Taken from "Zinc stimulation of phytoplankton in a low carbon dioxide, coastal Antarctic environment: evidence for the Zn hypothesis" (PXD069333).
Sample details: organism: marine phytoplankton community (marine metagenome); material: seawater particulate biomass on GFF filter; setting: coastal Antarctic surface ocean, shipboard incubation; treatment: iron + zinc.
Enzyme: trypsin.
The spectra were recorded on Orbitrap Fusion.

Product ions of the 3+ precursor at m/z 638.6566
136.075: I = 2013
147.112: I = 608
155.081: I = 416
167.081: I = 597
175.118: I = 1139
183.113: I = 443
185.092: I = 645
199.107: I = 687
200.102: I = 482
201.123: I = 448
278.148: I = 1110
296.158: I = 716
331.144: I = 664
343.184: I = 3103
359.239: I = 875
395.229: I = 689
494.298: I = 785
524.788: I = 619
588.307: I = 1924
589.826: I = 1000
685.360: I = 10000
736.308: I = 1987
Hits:
1. C(+57.02)GINYQPPTVVPGGDLAR 90%
Formula: C83H132N24O26S | Calculated mass: 1912.9465 Da | Backbone bonds with an ion: 6 of 17 | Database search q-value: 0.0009 | Neutral mass: 1912.948 Da | Order not shown by the fragments: C1-I3, N4-Q6, P7-V11, G13-D15, L16-A17
Peak annotations:
* 175.118 = y1
* 359.239 = y3
* 588.307 = y6
* 685.360 = y7
* 343.184 = y7 2+
* 589.826 = y12 2+
* 331.144 = b3
* 736.308 = b6
* 155.081 = int PG
* 183.113 = int TV-H2O
* 199.107 = int PT
* 201.123 = int TV
* 278.148 = int PPT-H2O
* 296.158 = int PPT
* 395.229 = int PPTV
* 494.298 = int PPTVV
* 136.075 = imm. Y